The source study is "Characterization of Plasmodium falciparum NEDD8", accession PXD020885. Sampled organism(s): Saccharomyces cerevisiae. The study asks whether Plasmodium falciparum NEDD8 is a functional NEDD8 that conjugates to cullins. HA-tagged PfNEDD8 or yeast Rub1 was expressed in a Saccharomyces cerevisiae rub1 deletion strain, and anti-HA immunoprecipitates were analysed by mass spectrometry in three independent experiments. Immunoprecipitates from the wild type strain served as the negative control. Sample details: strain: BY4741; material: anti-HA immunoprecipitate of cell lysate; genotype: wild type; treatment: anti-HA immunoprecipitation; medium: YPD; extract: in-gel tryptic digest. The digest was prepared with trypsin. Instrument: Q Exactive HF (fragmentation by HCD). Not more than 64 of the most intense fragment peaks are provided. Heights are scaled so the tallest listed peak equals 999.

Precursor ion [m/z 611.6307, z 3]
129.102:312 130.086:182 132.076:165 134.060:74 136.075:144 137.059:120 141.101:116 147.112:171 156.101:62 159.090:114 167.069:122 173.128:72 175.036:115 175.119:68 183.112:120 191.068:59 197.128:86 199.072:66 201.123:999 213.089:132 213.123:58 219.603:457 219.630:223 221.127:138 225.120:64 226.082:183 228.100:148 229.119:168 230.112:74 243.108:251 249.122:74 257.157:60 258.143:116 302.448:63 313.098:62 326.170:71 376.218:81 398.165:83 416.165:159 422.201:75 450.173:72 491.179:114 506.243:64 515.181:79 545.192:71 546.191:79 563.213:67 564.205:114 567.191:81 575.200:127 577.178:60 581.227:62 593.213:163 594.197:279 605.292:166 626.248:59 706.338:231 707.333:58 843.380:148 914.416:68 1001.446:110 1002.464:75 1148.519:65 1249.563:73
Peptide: DLNQLTFSAHTGGDTQK (prob. 0.99)
Elemental formula: C77H121N23O29 | Calculated monoisotopic mass: 1831.8701 Da | Explained intensity: 36% | Bond coverage: 10 of 16 | Taxon: Saccharomyces cerevisiae | Order not shown by the fragments: D1-L2, N3-L5, G12-D14, T15-Q16
Ion assignments:
y1	147.112
y3	376.218
y6	605.292
y7	706.338
y8	843.380
y8^2	422.201
y9	914.416
y10	1001.446
y11	1148.519
y12	1249.563
b2	229.119
y1-H2O	129.102
y1-NH3	130.086
y2-H2O	257.157
y2-NH3	258.143
a2	201.123